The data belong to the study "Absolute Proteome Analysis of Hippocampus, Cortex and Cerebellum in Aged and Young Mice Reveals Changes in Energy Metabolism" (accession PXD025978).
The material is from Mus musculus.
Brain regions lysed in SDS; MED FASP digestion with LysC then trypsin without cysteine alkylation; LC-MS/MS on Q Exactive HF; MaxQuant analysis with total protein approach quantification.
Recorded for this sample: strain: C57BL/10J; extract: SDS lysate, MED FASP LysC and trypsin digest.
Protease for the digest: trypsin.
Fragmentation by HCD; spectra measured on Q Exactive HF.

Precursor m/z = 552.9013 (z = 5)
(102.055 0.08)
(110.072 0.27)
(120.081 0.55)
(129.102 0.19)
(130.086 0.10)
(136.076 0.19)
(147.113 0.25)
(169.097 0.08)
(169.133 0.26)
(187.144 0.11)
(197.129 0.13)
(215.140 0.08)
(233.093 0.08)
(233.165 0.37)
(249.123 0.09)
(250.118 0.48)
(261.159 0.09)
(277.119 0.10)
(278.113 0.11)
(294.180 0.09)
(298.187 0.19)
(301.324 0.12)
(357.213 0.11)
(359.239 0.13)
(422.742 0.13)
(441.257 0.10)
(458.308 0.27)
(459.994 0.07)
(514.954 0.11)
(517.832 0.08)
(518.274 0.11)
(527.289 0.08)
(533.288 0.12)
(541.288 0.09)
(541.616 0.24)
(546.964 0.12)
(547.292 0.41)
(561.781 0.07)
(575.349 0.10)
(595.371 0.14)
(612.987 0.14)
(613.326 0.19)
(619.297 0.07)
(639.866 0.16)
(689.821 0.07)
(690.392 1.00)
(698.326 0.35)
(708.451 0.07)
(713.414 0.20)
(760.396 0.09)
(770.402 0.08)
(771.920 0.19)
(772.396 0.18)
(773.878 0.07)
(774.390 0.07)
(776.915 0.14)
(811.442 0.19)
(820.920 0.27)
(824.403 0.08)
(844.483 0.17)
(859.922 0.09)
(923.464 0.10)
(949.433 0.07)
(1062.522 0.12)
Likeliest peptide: QRELQVGIPVTDEAGQRLGHSVTAAK, uncertain
Fragment annotation: 102.06 -> imm E; 110.07 -> imm H; 129.10 -> y_1-H2O; 130.09 -> y_1-NH3; 147.11 -> y_1; 527.29 -> b_4; 612.99 -> y_18^3; 613.33 -> y_18^3 13C; 760.40 -> b_14-NH3^2; 770.40 -> y_8; 811.44 -> b_7; 820.92 -> y_16^2